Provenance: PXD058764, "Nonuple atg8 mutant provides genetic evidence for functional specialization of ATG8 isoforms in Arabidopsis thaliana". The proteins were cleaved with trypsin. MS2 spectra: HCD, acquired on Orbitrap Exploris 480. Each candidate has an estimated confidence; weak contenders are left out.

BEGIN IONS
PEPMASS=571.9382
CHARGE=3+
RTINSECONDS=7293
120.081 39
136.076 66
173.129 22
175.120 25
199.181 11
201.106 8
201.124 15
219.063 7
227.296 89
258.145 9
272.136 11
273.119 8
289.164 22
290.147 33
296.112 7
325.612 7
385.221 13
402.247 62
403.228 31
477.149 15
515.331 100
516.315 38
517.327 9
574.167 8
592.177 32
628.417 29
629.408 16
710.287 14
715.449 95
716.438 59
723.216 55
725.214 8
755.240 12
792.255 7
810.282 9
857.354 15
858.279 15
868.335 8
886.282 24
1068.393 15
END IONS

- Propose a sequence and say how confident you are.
  * MPC[Methylthio]TEDYLSLILNR | 0.99

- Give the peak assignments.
  175.12,y1
289.16,y2
402.25,y3
515.33,y4
628.42,y5
715.45,y6
723.22,b6
886.28,b7
272.14,y2-NH3
385.22,y3-NH3
1068.39,b9-H2O
201.11,a2
173.13,int. LS-CO
201.12,int. LS
477.15,int. PC[Methylthio]TE
592.18,int. PC[Methylthio]TED
755.24,int. PC[Methylthio]TEDY
136.08,imm(Y)

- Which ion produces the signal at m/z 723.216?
  m/z 723.216: b6, the first 6 residues (MPCTED), charge 1+.